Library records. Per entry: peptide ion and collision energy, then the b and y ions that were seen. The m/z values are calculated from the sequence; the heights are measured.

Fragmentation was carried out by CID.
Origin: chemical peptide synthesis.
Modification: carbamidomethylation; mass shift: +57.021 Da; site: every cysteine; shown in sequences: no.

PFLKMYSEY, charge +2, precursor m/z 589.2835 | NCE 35
182.081 29 y1
245.128 36 b2
311.124 5 y2
358.213 18 b3
390.709 2 b6^2
398.156 13 y3
410.681 1 y6^2
434.225 4 b7^2
467.223 4 y7^2
486.307 14 b4
498.747 100 b8^2
540.757 1 y8^2
561.219 31 y4
617.348 10 b5
692.260 10 y5
780.411 41 b6
820.355 30 y6
867.443 26 b7
933.439 89 y7
996.486 74 b8
1080.507 19 y8

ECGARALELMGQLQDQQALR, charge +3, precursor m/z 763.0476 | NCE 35
288.203 7 y2
290.081 2 b2
308.182 1 y5^2
323.142 1 b6^2
347.102 11 b3
359.240 11 y3
365.696 3 y6^2
418.139 3 b4
429.725 5 y7^2
444.206 3 b8^2
486.267 12 y8^2
487.299 16 y4
500.748 11 b9^2
550.296 10 y9^2
566.268 6 b10^2
574.240 14 b5
578.807 7 y10^2
594.779 5 b11^2
615.357 11 y5
644.327 21 y11^2
645.277 15 b6
658.808 36 b12^2
700.869 21 y12^2
715.350 49 b13^2
730.384 100 y6
779.379 15 b14^2
821.933 10 y14^2
836.893 4 b15^2
857.451 4 y15^2
858.443 41 y7
887.404 13 b8
900.922 15 b16^2
935.502 5 y16^2
964.951 28 b17^2
971.020 32 y17^2
971.527 22 y8
999.531 7 y18^2
1000.488 27 b9
1057.012 51 b19^2
1079.546 7 y19^2
1099.585 5 y9
1131.529 11 b10
1156.607 14 y10
1188.550 7 b11
1287.647 3 y11
1316.609 5 b12
1429.693 4 b13

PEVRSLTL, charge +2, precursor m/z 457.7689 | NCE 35
132.102 2 y1
227.103 25 b2
233.150 26 y2
241.640 2 b4^2
285.156 2 b5^2
326.171 5 b3
341.698 20 b6^2
392.222 100 b7^2
482.272 10 b4
569.304 4 b5
589.367 14 y5
682.388 49 b6
688.435 63 y6
783.436 30 b7
817.478 20 y7

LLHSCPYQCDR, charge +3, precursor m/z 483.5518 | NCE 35
175.119 4 y1
225.592 2 y3^2
290.146 11 y2
306.152 2 b5^2
354.679 11 b6^2
364.234 3 b3
419.679 29 y6^2
436.210 69 b7^2
450.177 59 y3
451.266 11 b4
499.695 2 y7^2
500.239 32 b8^2
543.211 2 y8^2
578.235 100 y4
580.255 8 b9^2
611.297 18 b5
637.768 4 b10^2
668.282 2 y10^2
708.350 3 b6
741.298 4 y5
838.351 2 y6
871.413 6 b7

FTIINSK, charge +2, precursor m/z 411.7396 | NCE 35
231.140 3 y4^2
249.123 44 b2
287.682 2 y5^2
348.188 7 y3
362.207 2 b3
461.272 24 y4
475.292 2 b4
574.356 100 y5
675.404 10 y6
676.366 4 b6

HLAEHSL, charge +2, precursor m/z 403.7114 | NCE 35
219.134 22 y2
251.150 37 b2
294.648 30 b5^2
322.187 2 b3
338.164 100 b6^2
356.193 4 y3
451.230 9 b4
485.235 2 y4
556.273 39 y5
588.289 28 b5
669.357 13 y6

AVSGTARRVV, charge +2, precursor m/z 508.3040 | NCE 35
171.113 18 b2
258.145 3 b3
300.701 3 y5^2
315.166 6 b4
351.224 5 y6^2
373.256 16 y3
379.735 11 y7^2
400.230 100 b8^2
416.214 7 b5
423.251 25 y8^2
449.764 82 b9^2
472.785 15 y9^2
487.251 41 b6
529.357 2 y4
600.394 5 y5
643.352 14 b7
701.442 2 y6
758.463 5 y7
799.453 6 b8
845.495 11 y8
898.522 1 b9

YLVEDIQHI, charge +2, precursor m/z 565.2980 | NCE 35
269.161 8 y2
277.155 55 b2
313.169 3 y5^2
376.223 15 b3
377.690 3 y6^2
397.219 52 y3
427.224 14 y7^2
483.766 6 y8^2
499.751 83 b8^2
505.266 12 b4
510.303 15 y4
620.293 6 b5
625.330 23 y5
733.377 3 b6
754.373 48 y6
853.441 100 y7
861.435 5 b7
966.525 3 y8
998.494 8 b8

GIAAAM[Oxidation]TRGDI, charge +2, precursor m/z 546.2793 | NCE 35
171.113 7 b2
242.150 20 b3
247.129 3 y2
304.150 10 y3
313.187 16 b4
384.224 12 b5
390.189 6 y7^2
394.708 7 b8^2
423.219 1 b9^2
425.708 11 y8^2
460.251 11 y4
461.227 92 y9^2
480.732 100 b10^2
517.769 4 y10^2
531.260 15 b6
561.299 23 y5
632.307 4 b7
708.334 33 y6
779.372 48 y7
788.408 28 b8
845.430 7 b9
850.409 37 y8
921.446 27 y9
960.457 19 b10

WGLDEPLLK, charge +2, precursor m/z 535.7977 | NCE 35
244.108 33 b2
260.197 12 y2
357.192 19 b3
373.281 4 y3
414.247 6 y7^2
470.334 100 y4
472.219 27 b4
599.376 70 y5
601.262 12 b5
714.403 84 y6
811.398 5 b7
827.487 59 y7
884.509 45 y8
924.483 13 b8

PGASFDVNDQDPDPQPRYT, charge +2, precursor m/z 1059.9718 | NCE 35
536.283 10 y4
575.246 7 b6
674.314 2 b7
761.394 100 y6
788.357 2 b8
903.384 15 b9
918.911 2 b17^2
973.474 48 y8
1000.443 6 b18^2
1031.443 3 b10
1088.501 3 y9
1146.470 54 b11
1216.559 9 y10
1331.586 3 y11
1358.550 51 b13
1445.629 8 y12
1544.698 8 y13
1583.661 6 b15
1659.724 3 y14

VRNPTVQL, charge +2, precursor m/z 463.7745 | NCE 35
256.177 5 b2
260.160 28 y2
284.664 1 b5^2
334.198 6 b6^2
359.229 6 y3
370.220 6 b3
398.227 100 b7^2
557.329 5 y5
568.320 16 b5
667.389 75 b6
671.372 5 y6
795.447 17 b7

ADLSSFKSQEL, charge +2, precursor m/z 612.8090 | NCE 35
187.071 2 b2
261.145 9 y2
300.155 16 b3
375.195 2 b7^2
387.187 21 b4
389.203 3 y3
418.711 5 b8^2
419.719 1 y7^2
463.235 2 y8^2
474.219 16 b5
476.235 13 y4
482.740 4 b9^2
519.777 30 y9^2
547.262 100 b10^2
577.290 8 y10^2
604.330 37 y5
621.288 18 b6
749.383 15 b7
751.398 55 y6
836.415 17 b8
838.430 68 y7
925.463 66 y8
964.473 57 b9
1038.547 6 y9
1093.516 23 b10

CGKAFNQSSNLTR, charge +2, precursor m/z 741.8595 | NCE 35
276.167 4 y2
339.655 3 b6^2
346.154 11 b3
389.251 4 y3
403.684 3 b7^2
417.191 13 b4
447.200 1 b8^2
460.233 1 y8^2
503.294 13 y4
533.767 3 y9^2
564.260 18 b5
569.286 6 y10^2
590.326 11 y5
604.280 10 b11^2
633.333 18 y11^2
654.804 14 b12^2
661.844 14 y12^2
677.358 100 y6
678.303 97 b6
805.416 21 y7
806.361 14 b7
893.393 3 b8
919.459 39 y8
980.425 4 b9
1066.528 58 y9
1094.468 3 b10
1137.565 38 y10
1207.552 6 b11
1265.660 1 y11
1308.600 7 b12